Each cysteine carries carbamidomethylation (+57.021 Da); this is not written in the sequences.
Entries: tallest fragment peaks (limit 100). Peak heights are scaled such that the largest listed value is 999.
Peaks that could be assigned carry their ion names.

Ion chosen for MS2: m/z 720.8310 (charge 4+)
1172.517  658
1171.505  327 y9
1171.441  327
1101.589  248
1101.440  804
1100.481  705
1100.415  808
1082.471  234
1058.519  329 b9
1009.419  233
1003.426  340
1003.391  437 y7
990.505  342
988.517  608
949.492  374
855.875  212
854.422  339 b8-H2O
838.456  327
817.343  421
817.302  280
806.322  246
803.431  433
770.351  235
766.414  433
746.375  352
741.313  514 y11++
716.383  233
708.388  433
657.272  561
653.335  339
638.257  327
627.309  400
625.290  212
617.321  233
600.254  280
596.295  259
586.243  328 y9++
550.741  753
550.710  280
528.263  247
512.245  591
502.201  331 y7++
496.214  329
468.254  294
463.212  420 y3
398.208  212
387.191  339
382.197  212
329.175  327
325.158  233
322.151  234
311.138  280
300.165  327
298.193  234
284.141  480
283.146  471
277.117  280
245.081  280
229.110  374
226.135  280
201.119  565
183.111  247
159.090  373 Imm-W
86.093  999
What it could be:
* EVIQSDSLWLVEFYAPWCGHCQR (low, 60%)
* none of these (low, 40%)
Precursor neutral mass: 2879.295 Da

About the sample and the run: Taxonomy: Homo sapiens. The proteins underwent trypsin digestion. Instrument: TripleTOF 5600.